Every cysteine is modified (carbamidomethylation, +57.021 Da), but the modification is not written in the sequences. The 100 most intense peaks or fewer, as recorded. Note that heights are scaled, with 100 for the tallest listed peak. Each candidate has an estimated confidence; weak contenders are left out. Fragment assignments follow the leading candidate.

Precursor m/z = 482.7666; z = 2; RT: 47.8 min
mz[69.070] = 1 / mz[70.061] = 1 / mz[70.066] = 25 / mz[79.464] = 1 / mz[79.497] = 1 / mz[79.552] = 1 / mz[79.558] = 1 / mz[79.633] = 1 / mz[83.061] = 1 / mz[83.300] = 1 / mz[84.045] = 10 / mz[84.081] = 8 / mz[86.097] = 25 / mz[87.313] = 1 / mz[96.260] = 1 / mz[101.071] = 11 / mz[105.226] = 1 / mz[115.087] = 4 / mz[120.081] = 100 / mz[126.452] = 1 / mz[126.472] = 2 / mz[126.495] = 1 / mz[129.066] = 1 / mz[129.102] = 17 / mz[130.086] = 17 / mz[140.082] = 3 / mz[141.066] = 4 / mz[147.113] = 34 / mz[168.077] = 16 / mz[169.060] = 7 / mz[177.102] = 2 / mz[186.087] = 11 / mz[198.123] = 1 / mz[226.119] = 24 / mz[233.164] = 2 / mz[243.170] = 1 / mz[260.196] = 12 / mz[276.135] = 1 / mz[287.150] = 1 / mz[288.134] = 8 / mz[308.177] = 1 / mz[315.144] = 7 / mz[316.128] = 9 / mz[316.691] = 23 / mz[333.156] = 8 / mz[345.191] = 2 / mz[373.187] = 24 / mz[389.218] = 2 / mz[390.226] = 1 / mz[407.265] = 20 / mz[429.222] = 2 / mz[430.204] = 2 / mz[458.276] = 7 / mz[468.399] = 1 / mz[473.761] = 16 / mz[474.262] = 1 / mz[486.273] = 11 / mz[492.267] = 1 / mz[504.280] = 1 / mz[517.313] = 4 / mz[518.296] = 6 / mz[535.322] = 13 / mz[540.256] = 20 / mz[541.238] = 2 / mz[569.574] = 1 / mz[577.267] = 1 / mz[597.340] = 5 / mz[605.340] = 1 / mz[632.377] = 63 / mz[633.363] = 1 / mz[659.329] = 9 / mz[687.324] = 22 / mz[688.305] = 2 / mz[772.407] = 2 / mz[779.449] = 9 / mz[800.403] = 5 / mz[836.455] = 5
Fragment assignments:
y1 147.11
y2 260.20
y3 407.27
y4 535.32
y5 632.38
y5^2+ 316.69
y6 779.45
y6^2+ 390.23
b2 186.09
b3 333.16
b4 430.20
y1-H2O 129.10
y1-NH3 130.09
y2-NH3 243.17
y4-H2O 517.31
y4-NH3 518.30
y5-NH3^2+ 308.18
b2-H2O 168.08
b2-NH3 169.06
b3-H2O 315.14
b3-NH3 316.13
b5-H2O 540.26
b5-NH3 541.24
b6-H2O 687.32
b6-NH3 688.31
b7-H2O 800.40
a1 101.07
precursor-H2O^2+ 473.76
PQ-CO internal 198.12
PQ internal 226.12
QF internal 276.14
FPQ internal 373.19
QFI internal 389.22
PQFI internal 486.27
immonium P 70.07
immonium Q-NH3 84.05
immonium K-NH3 84.08
immonium L/I 86.10
immonium F 120.08
precursor-H2O^2+ isotope 474.26
Putative IDs:
#1 QGFPQFIK	99%
PTMs: none; Elemental formula: C47H69N11O11; Monoisotopic mass: 963.5178 Da; Precursor error: +0.9 ppm; Matched intensity: 89%; Bond coverage: 6 of 7; Cleavage: one end was not made by the enzyme; Residues the ladder does not order: Q1-G2

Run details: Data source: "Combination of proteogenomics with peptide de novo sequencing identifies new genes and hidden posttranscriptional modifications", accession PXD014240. The origin of the sample is Sordaria macrospora. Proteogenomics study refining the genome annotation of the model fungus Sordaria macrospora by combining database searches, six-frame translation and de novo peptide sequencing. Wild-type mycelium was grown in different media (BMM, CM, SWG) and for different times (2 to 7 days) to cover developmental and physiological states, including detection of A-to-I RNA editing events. Sample conditions: strain: R19027 (wild type); genotype: wild type; genome: PRJNA391581; material: mycelium; time: 7 days; medium: BMM liquid medium; method: trypsin digestion, pH 8. Cleavage enzyme: trypsin.